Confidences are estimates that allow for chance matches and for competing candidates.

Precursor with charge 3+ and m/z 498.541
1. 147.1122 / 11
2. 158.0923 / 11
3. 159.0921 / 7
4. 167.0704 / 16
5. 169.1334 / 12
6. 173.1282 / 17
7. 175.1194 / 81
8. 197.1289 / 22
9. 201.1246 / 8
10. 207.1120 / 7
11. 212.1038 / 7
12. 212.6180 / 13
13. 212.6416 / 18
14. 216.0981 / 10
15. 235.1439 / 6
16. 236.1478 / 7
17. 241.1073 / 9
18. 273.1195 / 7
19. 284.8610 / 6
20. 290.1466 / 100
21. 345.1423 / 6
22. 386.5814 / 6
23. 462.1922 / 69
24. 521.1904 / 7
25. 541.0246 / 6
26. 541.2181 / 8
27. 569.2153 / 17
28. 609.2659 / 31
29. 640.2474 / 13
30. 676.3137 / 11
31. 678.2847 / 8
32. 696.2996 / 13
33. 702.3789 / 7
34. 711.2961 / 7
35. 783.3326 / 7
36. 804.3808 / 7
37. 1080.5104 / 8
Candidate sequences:
- LSSQEAASSFGDDR with an aluminium ion in place of three protons (+23.958 Da) (unlocalised) | 0.90
Protein: Propionyl-CoA carboxylase alpha chain, mitochondrial (PCCA, P05165); Taxon: Homo sapiens
Assigned peaks: 175.1194 y1 | 290.1466 y2 | 462.1922 y4 | 609.2659 y5 | 696.2996 y6 | 783.3326 y7 | 201.1246 b2 | 569.2153 b5 | 640.2474 b6 | 711.2961 b7 | 158.0923 y1-NH3 | 273.1195 y2-NH3 | 678.2847 y6-H2O | 173.1282 a2 | 541.2181 a5 | 216.0981 int. SQ

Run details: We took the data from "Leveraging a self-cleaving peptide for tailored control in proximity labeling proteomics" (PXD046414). Sample source (organism): Homo sapiens. Recorded for this sample: material: cells; extract: streptavidin pull-down of biotinylated proteins. Proteins were digested with trypsin. Mass spectrometer used: Q Exactive HF. Fragments with a clear isotope pattern were recalculated as singly charged ions.